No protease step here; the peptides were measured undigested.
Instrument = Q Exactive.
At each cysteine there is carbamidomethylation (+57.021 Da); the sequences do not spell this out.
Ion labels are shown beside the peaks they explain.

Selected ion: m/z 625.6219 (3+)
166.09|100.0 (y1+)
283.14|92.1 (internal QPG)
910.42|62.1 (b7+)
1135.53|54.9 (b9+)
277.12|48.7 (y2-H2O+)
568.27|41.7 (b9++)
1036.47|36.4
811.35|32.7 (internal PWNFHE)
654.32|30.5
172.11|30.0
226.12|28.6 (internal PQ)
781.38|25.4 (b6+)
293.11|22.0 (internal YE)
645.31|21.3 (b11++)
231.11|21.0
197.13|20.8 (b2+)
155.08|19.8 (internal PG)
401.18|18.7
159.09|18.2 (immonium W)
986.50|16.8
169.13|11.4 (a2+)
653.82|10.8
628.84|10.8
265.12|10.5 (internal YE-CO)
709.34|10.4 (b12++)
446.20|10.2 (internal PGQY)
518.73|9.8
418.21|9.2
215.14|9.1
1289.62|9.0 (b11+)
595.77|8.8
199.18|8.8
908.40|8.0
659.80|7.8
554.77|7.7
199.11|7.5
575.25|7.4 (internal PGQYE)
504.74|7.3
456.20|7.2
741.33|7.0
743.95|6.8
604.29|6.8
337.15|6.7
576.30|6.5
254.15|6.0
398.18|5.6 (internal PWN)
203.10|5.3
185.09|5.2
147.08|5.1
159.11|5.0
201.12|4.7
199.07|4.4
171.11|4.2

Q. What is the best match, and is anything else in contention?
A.
1) VPWNFHEPQPGQYEF (0.99)

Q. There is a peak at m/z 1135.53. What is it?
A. m/z 1135.53 corresponds to b9+, i.e. the first 9 residues (VPWNFHEPQ), charge 1+.

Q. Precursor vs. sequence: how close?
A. The expected m/z is 625.6214, making the error +0.8 ppm.